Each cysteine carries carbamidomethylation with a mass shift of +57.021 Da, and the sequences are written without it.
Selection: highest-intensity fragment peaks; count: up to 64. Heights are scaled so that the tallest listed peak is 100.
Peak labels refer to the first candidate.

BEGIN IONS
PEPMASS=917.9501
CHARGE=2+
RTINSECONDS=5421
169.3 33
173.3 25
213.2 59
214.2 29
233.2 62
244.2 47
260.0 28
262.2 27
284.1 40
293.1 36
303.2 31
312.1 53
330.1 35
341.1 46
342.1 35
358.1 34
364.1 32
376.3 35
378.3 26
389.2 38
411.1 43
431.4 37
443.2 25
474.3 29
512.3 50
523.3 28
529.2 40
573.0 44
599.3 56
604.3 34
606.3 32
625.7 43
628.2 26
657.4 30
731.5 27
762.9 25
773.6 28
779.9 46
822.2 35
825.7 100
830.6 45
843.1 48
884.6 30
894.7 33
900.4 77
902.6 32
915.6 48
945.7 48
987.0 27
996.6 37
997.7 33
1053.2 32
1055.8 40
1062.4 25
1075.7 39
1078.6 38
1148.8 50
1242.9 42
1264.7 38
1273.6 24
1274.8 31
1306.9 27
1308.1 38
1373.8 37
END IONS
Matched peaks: 825.7 = y(15)(2+), 599.3 = b(6)-NH3, 512.3 = b(5)-NH3, 1148.8 = y(10), 529.2 = b(5), 902.6 = y(8), 474.3 = y(4), 773.6 = y(7), 260.0 = y(2), 1306.9 = y(12), 1062.4 = b(10)
Best match: ANPDMSAM[Oxidation]VEGIELTLK, 0.90
Modifications: oxidation on M8
Molecular formula: C77H131N19O28S2
Intensity explained: 19%
Bond coverage: 7 of 16
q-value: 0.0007

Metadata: Protein cleavage by trypsin. Fragmentation was carried out by HCD. Fragments were measured at unit resolution, so match them within 0.5 m/z.